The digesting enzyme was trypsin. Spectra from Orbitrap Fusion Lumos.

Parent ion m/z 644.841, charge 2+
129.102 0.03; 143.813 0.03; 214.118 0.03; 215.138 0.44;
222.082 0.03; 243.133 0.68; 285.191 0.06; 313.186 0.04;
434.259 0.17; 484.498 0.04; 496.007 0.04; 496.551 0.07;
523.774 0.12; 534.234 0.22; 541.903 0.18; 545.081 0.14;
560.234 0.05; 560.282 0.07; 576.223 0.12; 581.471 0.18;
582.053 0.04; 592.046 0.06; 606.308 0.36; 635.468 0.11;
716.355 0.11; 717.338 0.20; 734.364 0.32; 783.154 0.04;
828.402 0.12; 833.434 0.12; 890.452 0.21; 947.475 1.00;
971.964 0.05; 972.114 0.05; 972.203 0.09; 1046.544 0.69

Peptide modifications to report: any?
No, none.

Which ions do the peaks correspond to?
y1-H2O+ 129.102 | int. VGG 214.118 | a2+ 215.138 | b2+ 243.133 | int. VGGV 313.186 | y4+ 434.259 | y11++ 523.774 | y6+ 606.308 | y7-H2O+ 716.355 | y7-NH3+ 717.338 | y7+ 734.364 | y8+ 833.434 | y9+ 890.452 | y10+ 947.475 | y11+ 1046.544

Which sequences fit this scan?
LEVGGVQGDSLSK
ID confidence: confident
Not ruled out: n/a

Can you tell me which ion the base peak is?
The m/z 947.475 peak is y10+, meaning the last 10 residues (GGVQGDSLSK), charge 1+.